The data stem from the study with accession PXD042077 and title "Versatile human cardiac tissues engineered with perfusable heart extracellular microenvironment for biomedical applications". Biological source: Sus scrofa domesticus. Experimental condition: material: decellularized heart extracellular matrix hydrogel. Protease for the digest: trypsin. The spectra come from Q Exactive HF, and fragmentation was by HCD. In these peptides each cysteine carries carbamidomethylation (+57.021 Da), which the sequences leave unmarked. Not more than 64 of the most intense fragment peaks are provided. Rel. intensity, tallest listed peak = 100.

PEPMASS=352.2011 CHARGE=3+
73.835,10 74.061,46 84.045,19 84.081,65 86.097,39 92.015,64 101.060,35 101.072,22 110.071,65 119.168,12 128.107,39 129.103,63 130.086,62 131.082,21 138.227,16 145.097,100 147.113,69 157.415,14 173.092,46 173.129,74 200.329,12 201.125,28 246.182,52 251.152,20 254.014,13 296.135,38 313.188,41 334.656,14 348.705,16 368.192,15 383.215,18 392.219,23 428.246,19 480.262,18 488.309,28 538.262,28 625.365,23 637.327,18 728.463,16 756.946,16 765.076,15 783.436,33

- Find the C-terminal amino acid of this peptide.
  The residue is lysine (K).

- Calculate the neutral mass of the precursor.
  That works out to 1053.581 Da: (m/z − 1.00728) × 3.

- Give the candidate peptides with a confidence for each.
  VTASAHLEVK 99%

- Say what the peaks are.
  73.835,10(none) 74.061,46(y(1) 2+) 84.045,19(immonium E-H2O) 84.081,65(immonium K-NH3) 86.097,39(immonium L/I) 92.015,64(none) 101.060,35(none) 101.072,22(none) 110.071,65(immonium H) 119.168,12(none) 128.107,39(none) 129.103,63(y(1)-H2O) 130.086,62(y(1)-NH3) 131.082,21(none) 138.227,16(none) 145.097,100(internal TA-CO) 147.113,69(y(1)) 157.415,14(none) 173.092,46(internal TA) 173.129,74(a(2)) 200.329,12(none) 201.125,28(b(2)) 246.182,52(y(2)) 251.152,20(internal HL) 254.014,13(none) 296.135,38(internal SAH) 313.188,41(y(5) 2+) 334.656,14(none) 348.705,16(y(6) 2+) 368.192,15(none) 383.215,18(y(7)-H2O 2+) 392.219,23(y(7) 2+) 428.246,19(none) 480.262,18(none) 488.309,28(y(4)) 538.262,28(none) 625.365,23(y(5)) 637.327,18(none) 728.463,16(none) 756.946,16(none) 765.076,15(none) 783.436,33(y(7))

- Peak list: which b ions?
  b2.